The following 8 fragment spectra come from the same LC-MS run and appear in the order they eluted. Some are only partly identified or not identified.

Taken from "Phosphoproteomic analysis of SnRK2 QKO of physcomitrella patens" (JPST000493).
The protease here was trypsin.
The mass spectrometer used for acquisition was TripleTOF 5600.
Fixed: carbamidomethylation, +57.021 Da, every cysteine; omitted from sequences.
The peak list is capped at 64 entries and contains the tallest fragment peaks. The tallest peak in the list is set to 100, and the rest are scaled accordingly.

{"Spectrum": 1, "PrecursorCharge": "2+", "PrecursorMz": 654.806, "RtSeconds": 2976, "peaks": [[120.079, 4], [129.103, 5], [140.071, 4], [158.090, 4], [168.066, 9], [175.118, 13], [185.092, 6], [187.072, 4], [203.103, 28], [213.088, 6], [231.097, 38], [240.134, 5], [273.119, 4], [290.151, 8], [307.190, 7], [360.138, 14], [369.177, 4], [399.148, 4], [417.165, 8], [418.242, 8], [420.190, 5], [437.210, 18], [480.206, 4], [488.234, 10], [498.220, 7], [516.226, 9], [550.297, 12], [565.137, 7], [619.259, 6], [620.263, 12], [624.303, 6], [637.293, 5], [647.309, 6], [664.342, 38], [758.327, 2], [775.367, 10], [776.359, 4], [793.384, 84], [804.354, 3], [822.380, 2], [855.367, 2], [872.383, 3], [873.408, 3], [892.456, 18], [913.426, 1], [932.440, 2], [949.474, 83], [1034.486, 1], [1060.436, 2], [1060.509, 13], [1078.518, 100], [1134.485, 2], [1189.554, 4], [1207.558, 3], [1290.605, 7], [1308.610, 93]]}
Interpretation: TEEGVENLFDR
Estimated confidence: 99%
Modified residues: none | Theoretical neutral mass: 1307.5994 Da | Bond coverage: 10 of 10
Explained peaks: 120.079 is imm. F; 158.090 is y1-NH3; 175.118 is y1; 187.072 is int. EG; 203.103 is a2; 213.088 is b2-H2O; 231.097 is b2; 273.119 is y2-NH3; 290.151 is y2; 360.138 is b3; 399.148 is b4-H2O; 417.165 is b4; 420.190 is y3-NH3; 437.210 is y3; 488.234 is a5; 498.220 is b5-H2O; 516.226 is b5; 550.297 is y4; 647.309 is y5-NH3; 664.342 is y5; 775.367 is y6-H2O; 776.359 is y6-NH3; 793.384 is y6; 855.367 is b8-NH3; 872.383 is b8; 892.456 is y7; 932.440 is y8-NH3; 949.474 is y8; 1060.509 is y9-H2O; 1078.518 is y9; 1134.485 is b10; 1189.554 is y10-H2O; 1207.558 is y10; 1308.610 is parent

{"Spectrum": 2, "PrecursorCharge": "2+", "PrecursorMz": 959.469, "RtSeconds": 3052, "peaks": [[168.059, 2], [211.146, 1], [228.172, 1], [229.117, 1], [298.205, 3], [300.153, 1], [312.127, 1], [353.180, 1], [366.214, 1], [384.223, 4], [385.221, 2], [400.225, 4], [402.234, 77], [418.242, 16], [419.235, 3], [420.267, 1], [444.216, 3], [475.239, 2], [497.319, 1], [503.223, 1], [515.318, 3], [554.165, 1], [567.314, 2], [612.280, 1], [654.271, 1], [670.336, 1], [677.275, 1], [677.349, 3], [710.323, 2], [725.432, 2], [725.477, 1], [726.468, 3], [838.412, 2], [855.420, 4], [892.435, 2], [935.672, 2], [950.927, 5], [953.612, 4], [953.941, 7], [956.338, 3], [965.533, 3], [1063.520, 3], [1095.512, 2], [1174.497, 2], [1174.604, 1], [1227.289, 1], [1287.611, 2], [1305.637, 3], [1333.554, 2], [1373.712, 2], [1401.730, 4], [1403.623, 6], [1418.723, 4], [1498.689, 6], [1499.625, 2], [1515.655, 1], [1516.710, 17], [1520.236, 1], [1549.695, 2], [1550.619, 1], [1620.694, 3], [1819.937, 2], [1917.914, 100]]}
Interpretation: ALLADENQGNS[+79.9663]PLLPGTK
Estimated confidence: 90%
Modified residues: phosphorylation on S11 | Theoretical neutral mass: 1916.9245 Da | Bond coverage: 5 of 17
Explained peaks: 300.153 is int. LAD; 384.223 is y4-H2O; 402.234 is y4; 515.318 is y5; 855.420 is b8; 965.533 is y10-H3PO4; 1063.520 is y10; 1095.512 is b11-H3PO4; 1287.611 is y12-H2O; 1305.637 is y12; 1403.623 is b13; 1418.723 is b14-H3PO4; 1498.689 is b14-H2O; 1516.710 is b14; 1549.695 is y14

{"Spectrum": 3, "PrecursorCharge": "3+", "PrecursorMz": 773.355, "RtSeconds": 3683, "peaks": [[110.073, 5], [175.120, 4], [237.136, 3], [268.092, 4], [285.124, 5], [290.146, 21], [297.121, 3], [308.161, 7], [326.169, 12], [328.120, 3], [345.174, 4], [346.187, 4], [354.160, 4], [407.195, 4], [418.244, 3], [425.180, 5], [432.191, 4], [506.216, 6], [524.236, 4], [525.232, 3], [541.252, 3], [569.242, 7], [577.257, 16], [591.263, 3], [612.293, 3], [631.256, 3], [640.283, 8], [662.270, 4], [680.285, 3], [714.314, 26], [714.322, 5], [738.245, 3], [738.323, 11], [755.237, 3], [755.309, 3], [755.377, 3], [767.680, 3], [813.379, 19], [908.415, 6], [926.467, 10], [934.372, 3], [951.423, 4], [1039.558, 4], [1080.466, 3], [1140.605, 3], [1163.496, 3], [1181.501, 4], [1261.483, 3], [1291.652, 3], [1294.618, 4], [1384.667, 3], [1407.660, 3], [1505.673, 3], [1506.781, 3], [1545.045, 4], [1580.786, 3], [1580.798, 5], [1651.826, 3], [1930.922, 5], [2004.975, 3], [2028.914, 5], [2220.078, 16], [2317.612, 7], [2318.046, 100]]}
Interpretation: S[+79.9663]QSFHAPVDETLIVHATDDR
Estimated confidence: 70%
Other contenders: SQS[+79.9663]FHAPVDETLIVHATDDR, 25%
Explained peaks (best match): 110.073 is imm. H; 175.120 is y1; 237.136 is int. VH; 285.124 is b3-H3PO4; 290.146 is y2; 407.195 is y7(2+); 425.180 is int. HATD; 432.191 is b4-H3PO4; 506.216 is y4; 569.242 is b5-H3PO4; 577.257 is y5; 591.263 is b11-H3PO4(2+); 631.256 is b11-H2O(2+); 640.283 is b6-H3PO4; 714.314 is y6; 767.680 is parent-NH3(3+); 813.379 is y7; 926.467 is y8; 934.372 is b8; 951.423 is b9-H3PO4; 1039.558 is y9; 1080.466 is b10-H3PO4; 1140.605 is y10; 1181.501 is b11-H3PO4; 1261.483 is b11-H2O; 1294.618 is b12-H3PO4; 1384.667 is y12; 1505.673 is b13; 1506.781 is b14-H3PO4; 1580.786 is y14; 1651.826 is y15; 1930.922 is b18-H3PO4; 2004.975 is y18-H2O; 2028.914 is b18; 2318.046 is parent

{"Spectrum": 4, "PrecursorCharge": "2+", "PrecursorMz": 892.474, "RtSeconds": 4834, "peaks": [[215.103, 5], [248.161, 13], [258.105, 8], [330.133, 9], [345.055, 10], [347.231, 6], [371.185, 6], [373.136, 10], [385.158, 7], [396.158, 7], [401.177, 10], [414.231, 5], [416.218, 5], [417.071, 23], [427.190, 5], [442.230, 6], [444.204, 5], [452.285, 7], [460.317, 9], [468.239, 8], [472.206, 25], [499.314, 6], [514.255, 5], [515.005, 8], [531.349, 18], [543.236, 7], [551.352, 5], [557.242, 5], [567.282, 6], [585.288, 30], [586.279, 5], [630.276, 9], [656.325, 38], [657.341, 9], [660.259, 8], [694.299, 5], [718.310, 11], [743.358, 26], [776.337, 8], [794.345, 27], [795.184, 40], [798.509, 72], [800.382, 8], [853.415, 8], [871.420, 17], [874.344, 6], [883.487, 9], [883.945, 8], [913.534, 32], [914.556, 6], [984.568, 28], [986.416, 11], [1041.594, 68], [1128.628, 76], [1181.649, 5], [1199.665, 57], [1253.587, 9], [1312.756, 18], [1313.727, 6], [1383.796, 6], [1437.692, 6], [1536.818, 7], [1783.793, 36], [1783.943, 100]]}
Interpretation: DVDAALASGADPGIALVTK
Estimated confidence: 99%
Modified residues: none | Theoretical neutral mass: 1782.9363 Da | Bond coverage: 14 of 18
Explained peaks: 215.103 is b2; 248.161 is y2; 330.133 is b3; 347.231 is y3; 452.285 is int. PGIAL; 460.317 is y4; 472.206 is b5; 531.349 is y5; 551.352 is int. PGIALV; 567.282 is b6-H2O; 585.288 is b6; 656.325 is b7; 743.358 is b8; 798.509 is y8; 800.382 is b9; 853.415 is b10-H2O; 871.420 is b10; 883.487 is parent-H2O(2+); 913.534 is y9; 984.568 is y10; 1041.594 is y11; 1128.628 is y12; 1181.649 is y13-H2O; 1199.665 is y13; 1253.587 is b14; 1312.756 is y14; 1383.796 is y15; 1536.818 is b17; 1783.943 is parent

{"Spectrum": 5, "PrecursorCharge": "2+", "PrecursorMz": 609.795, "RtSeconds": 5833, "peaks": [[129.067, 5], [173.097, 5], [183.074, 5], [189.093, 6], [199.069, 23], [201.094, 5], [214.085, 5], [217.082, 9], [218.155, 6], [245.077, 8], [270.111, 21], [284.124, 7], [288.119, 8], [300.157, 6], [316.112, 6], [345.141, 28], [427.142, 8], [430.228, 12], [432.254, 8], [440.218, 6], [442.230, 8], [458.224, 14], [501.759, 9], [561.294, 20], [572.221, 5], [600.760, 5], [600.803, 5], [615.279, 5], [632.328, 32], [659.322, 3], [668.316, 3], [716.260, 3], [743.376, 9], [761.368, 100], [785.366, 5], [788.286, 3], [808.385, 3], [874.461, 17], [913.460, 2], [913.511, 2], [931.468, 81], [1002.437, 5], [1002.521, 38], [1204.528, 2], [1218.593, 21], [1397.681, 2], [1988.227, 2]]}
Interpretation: DTAGIEAEDVAK
Estimated confidence: 99%
Modified residues: none | Theoretical neutral mass: 1217.5776 Da | Bond coverage: 7 of 11
Explained peaks: 129.067 is int. AG; 199.069 is b2-H2O; 217.082 is b2; 245.077 is int. ED; 270.111 is b3-H2O; 288.119 is b3; 300.157 is int. GIE; 316.112 is int. AED; 345.141 is b4; 430.228 is a5; 432.254 is y4; 440.218 is b5-H2O; 458.224 is b5; 501.759 is y10(2+); 561.294 is y5; 632.328 is y6; 761.368 is y7; 874.461 is y8; 913.460 is y9-H2O; 931.468 is y9; 1002.521 is y10; 1218.593 is parent

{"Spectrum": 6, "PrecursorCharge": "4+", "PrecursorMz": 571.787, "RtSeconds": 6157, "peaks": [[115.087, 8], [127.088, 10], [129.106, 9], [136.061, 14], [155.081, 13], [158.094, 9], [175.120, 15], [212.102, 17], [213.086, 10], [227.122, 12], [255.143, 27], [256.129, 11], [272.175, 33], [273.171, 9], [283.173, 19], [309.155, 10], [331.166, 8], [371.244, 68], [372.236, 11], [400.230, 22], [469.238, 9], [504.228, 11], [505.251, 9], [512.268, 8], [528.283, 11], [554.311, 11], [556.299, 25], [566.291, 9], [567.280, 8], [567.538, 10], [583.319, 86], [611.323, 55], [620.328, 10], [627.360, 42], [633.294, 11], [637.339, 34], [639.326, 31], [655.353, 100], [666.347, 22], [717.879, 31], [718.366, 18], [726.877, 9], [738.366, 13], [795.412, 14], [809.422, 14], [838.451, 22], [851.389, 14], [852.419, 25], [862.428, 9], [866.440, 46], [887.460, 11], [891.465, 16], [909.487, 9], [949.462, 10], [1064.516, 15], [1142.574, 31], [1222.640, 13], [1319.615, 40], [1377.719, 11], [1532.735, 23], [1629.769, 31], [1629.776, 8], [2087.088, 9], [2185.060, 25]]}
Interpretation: VGSRPGTPGGVSSRPQT[+79.9663]PDVPR
Estimated confidence: 55%
Other contenders: VGSRPGTPGGVSS[+79.9663]RPQTPDVPR, 30%; VGSRPGTPGGVS[+79.9663]SRPQTPDVPR, 15%
Explained peaks (best match): 127.088 is int. PG-CO; 155.081 is int. PG; 158.094 is y1-NH3; 175.120 is y1; 212.102 is int. PGG; 213.086 is int. PD; 255.143 is y2-NH3; 256.129 is int. PGT; 272.175 is y2; 371.244 is y3; 372.236 is a4; 400.230 is b4; 469.238 is y4-NH3; 554.311 is b6; 566.291 is y5-NH3; 567.280 is parent-H2O(4+); 567.538 is parent-NH3(4+); 583.319 is y5; 611.323 is y11-H3PO4(2+); 627.360 is a7; 637.339 is b7-H2O; 655.353 is b7; 666.347 is y6-H3PO4; 717.879 is y14-H3PO4(2+); 738.366 is y13(2+); 809.422 is b9; 838.451 is a10; 866.440 is b10; 891.465 is y8-H3PO4; 1064.516 is y20(2+); 1142.574 is parent(2+); 1319.615 is y11; 1377.719 is y13-H3PO4; 1532.735 is y14; 1629.776 is y15; 2087.088 is y21-H3PO4; 2185.060 is y21

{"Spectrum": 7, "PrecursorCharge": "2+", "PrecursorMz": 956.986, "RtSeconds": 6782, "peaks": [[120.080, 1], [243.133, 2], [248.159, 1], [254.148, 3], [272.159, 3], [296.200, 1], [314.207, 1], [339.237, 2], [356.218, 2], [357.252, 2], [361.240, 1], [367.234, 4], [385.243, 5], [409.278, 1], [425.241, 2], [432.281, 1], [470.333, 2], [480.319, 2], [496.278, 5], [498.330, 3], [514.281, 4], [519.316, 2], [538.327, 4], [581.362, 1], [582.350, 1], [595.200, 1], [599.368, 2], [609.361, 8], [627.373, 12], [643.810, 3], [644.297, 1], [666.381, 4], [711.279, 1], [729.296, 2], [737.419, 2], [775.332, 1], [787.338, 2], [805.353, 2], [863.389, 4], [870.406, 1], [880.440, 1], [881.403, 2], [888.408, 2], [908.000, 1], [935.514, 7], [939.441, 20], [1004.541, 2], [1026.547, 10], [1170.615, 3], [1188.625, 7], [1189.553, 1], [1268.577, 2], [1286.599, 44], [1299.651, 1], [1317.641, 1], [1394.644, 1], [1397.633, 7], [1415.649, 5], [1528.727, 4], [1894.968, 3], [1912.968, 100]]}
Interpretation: LASILEPSS[+79.9663]PTAFSALTK
Estimated confidence: 90%
Other contenders: LASILEPS[+79.9663]SPTAFSALTK, 5%
Modified residues: phosphorylation on S9 | Theoretical neutral mass: 1911.9595 Da | Bond coverage: 12 of 17
Explained peaks (best match): 120.080 is imm. F; 243.133 is int. LE; 248.159 is y2; 254.148 is b3-H2O; 272.159 is b3; 314.207 is int. SIL; 356.218 is int. ILE; 361.240 is y3; 367.234 is b4-H2O; 385.243 is b4; 432.281 is y4; 470.333 is a5; 480.319 is b5-H2O; 498.330 is b5; 519.316 is y5; 609.361 is b6-H2O; 627.373 is b6; 643.810 is y12(2+); 666.381 is y6; 737.419 is y7; 908.000 is parent-H3PO4(2+); 935.514 is y9; 1004.541 is y10-H3PO4; 1188.625 is y12-H3PO4; 1189.553 is y11; 1268.577 is y12-H2O; 1286.599 is y12; 1394.644 is b13; 1397.633 is y13-H2O; 1415.649 is y13; 1528.727 is y14; 1912.968 is parent

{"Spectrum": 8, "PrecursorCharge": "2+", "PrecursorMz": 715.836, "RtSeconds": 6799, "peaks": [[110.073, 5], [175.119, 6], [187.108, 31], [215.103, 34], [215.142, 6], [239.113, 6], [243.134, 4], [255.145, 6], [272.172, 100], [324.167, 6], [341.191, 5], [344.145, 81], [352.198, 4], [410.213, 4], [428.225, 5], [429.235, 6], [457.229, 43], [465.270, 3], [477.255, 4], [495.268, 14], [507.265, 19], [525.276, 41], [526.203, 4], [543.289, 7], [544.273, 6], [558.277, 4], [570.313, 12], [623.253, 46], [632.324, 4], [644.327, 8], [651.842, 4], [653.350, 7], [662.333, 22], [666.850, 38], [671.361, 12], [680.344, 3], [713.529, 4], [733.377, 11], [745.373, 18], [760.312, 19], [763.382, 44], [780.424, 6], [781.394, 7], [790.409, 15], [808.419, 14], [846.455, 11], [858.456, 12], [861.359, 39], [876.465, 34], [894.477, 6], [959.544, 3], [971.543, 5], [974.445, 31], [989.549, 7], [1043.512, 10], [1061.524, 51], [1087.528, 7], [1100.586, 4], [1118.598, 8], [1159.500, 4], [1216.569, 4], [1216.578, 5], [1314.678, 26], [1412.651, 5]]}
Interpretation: DVEIITHPSS[+79.9663]PR
Estimated confidence: 98%
Modified residues: phosphorylation on S10 | Theoretical neutral mass: 1429.6603 Da | Bond coverage: 9 of 11
Explained peaks: 110.073 is imm. H; 175.119 is y1; 187.108 is a2; 215.103 is b2; 239.113 is int. TH; 243.134 is int. EI; 255.145 is y2-NH3; 272.172 is y2; 341.191 is y3-H3PO4; 344.145 is b3; 352.198 is int. ITH; 428.225 is y4-H3PO4; 429.235 is a4; 457.229 is b4; 525.276 is y5-H3PO4; 526.203 is y4; 544.273 is y9(2+); 570.313 is b5; 623.253 is y5; 653.350 is b6-H2O; 662.333 is y6-H3PO4; 666.850 is parent-H3PO4(2+); 671.361 is b6; 760.312 is y6; 763.382 is y7-H3PO4; 780.424 is a7; 790.409 is b7-H2O; 808.419 is b7; 861.359 is y7; 876.465 is y8-H3PO4; 974.445 is y8; 989.549 is y9-H3PO4; 1061.524 is b10-H3PO4; 1087.528 is y9; 1118.598 is y10-H3PO4; 1159.500 is b10; 1216.569 is y10